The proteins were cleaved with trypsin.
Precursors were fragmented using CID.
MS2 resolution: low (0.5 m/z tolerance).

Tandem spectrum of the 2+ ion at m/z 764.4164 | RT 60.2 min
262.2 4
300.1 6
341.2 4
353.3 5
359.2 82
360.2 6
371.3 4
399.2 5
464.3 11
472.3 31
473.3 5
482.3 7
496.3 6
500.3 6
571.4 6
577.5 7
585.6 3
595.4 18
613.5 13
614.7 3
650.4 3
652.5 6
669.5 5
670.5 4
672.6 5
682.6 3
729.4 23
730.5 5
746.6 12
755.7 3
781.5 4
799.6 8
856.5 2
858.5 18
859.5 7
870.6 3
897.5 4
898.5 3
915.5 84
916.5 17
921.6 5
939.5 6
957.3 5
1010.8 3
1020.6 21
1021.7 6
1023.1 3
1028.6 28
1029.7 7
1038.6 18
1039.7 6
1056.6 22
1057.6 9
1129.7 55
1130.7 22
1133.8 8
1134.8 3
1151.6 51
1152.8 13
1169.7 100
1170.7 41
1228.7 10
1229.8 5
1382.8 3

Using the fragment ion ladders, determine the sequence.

A neutral mass of 1526.818 Da follows from the precursor at m/z 764.4164 with charge 2+.

The y-ion series, read from the C-terminus, with a start of 19.018 (water plus a proton):
y2 262.2: +243.2 = a gap that fits D + K/Q, or E + N, or G + W, or R + S (order open)
y3 359.2: +97.0 = P
y4 472.3: +113.1 = L/I
y5 571.4: +99.1 = V
y6 672.6: +101.2 = T
y7 729.4: +56.8 = G
y8 858.5: +129.1 = E
y9 915.5: +57.0 = G
y10 1028.6: +113.1 = L/I
y11 1129.7: +101.1 = T
y12 1228.7: +99.0 = V
Taking the last y ion from MH+ leaves 299.1 = a gap that fits L/I + W (order open)

b ladder (N-terminus first), start = proton (1.007):
b ion 300.1: +299.1 = a gap that fits L/I + W (order open)
b ion 399.2: +99.1 = V
b ion 500.3: +101.1 = T
b ion 613.5: +113.2 = L/I
b ion 799.6: +186.1 = a gap that fits W, or A + D, or E + G, or S + V (order open)
b ion 856.5: +56.9 = G
b ion 1056.6: +200.1 = a gap that fits A + E, or C + P, or L/I + S, or T + V (order open)
b ion 1169.7: +113.1 = L/I
MH+ less water exceeds the last b ion by 340.1, corresponding to a gap (residues unknown)

The steps fix <299.1>VTLGEGTVLP<243.2>, where a mass stands for residues that they leave open. L is written for L/I.

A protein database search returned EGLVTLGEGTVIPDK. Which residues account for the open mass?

299.1: EGL, 299.148 by calculation
243.2: DK, 243.122 by calculation
Its calculated mass is 1526.819 Da, and the precursor gives 1526.818.

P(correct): 99%
Fragment matches: y2 (262.2), y3 (359.2), y4 (472.3), y5 (571.4), y6 (672.6), y7 (729.4), y8 (858.5), y9 (915.5), y10 (1028.6), y11 (1129.7), y12 (1228.7), b3 (300.1), b4 (399.2), b5 (500.3), b6 (613.5), b8 (799.6), b9 (856.5), b11 (1056.6), b12 (1169.7), y3-H2O (341.2), y9-H2O (897.5), b5-H2O (482.3), b6-H2O (595.4), b7-H2O (652.5), b8-H2O (781.5), b10-H2O (939.5), b11-H2O (1038.6), b12-H2O (1151.6), a4 (371.3), y3 isotope (360.2), y4 isotope (473.3), y7 isotope (730.5), y8 isotope (859.5), y9 isotope (916.5), y10 isotope (1029.7), b11-H2O isotope (1039.7), b11 isotope (1057.6), y11 isotope (1130.7), b12-H2O isotope (1152.8), b12 isotope (1170.7), y12 isotope (1229.8)